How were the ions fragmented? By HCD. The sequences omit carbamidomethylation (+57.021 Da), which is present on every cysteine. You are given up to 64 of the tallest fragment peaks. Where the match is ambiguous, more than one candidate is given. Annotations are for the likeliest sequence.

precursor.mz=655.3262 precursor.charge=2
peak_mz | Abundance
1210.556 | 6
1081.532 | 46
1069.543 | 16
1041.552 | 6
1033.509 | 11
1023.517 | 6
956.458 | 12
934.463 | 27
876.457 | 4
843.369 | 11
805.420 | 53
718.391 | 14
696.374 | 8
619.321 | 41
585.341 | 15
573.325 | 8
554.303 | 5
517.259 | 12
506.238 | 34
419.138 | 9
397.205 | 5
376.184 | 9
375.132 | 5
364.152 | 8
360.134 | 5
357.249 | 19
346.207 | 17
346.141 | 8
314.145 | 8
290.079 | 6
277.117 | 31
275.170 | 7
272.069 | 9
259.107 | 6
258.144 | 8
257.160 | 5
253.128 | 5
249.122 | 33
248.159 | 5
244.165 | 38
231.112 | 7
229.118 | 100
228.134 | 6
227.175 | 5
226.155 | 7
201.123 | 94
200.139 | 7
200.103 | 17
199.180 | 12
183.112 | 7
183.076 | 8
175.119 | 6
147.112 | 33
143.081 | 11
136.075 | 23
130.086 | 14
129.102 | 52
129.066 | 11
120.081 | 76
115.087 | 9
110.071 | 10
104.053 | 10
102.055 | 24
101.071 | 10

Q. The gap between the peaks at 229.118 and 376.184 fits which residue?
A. gap=147.066; residue=phenylalanine (F); residue mass=147.068

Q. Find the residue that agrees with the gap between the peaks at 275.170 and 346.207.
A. The distance between the peaks is 71.037, which fits the residue mass of alanine (A), 71.037.

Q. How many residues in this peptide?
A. Number of residues: 11.

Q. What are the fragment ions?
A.
- imm Q, 101.071
- imm E, 102.055
- imm F, 120.081
- y1-H2O, 129.102
- y1-NH3, 130.086
- y1, 147.112
- internal AQ, 200.103
- a2, 201.123
- b2, 229.118
- internal EF-CO, 249.122
- y2-H2O, 257.160
- y2-NH3, 258.144
- internal EF-H2O, 259.107
- y2, 275.170
- internal EF, 277.117
- internal FES-H2O, 346.141
- y3, 346.207
- internal CAQ, 360.134
- internal FES, 364.152
- b3, 376.184
- y4, 506.238
- y5, 619.321
- y6, 718.391
- y7, 805.420
- y8, 934.463
- y9, 1081.532

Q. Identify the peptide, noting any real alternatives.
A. VEFESVLCAQK
Probability: 99%